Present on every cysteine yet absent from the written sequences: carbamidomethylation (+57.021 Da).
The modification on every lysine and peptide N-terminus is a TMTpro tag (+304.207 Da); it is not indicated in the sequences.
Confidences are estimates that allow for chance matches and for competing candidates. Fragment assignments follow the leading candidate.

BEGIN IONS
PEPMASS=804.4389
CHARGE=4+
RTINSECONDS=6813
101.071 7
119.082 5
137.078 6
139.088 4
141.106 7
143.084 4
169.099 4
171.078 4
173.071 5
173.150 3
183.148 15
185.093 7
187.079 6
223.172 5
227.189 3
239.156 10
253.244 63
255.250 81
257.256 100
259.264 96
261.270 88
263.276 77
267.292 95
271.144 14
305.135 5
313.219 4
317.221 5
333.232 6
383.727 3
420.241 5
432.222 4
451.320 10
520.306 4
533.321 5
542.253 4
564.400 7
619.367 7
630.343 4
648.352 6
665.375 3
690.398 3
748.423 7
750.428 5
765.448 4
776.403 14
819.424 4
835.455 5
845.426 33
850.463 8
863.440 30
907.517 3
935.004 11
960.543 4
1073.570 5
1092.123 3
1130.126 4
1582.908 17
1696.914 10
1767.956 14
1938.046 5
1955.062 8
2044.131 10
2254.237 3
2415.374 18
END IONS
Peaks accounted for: 451.32: y1; 1696.91: y13; 1767.96: y14; 935.00: y15^2; 420.24: b1; 533.32: b2; 648.35: b3; 776.40: b4; 863.44: b5; 1073.57: b7; 690.40: y10-18^2; 1938.05: y16-18; 630.34: b3-18; 845.43: b5-18; 101.07: imm. Q
Candidate peptides:
  DLDQSPLVSSTADSPSRPPPPPAFK (fairly confident, 90%)
Monoisotopic mass: 3213.7167 Da; Share of listed intensity explained: 16%; Protein match: Reticulon (Rtn4, A0A9J7J7W4); Species: Cricetulus griseus; Peptide ends: one end was not made by the enzyme; Residues whose order the peaks leave open: P6-L7, V8-S10, D13-F24

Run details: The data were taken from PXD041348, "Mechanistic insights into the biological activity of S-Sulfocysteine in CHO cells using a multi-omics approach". The material is from Cricetulus griseus. Sample conditions: run type: fraction series; strain: CHO-K1 GS; material: cells; extract: tryptic peptides, high pH reversed-phase fraction; fraction: fraction 3. Proteins were proteolysed with trypsin. Instrument = timsTOF Pro.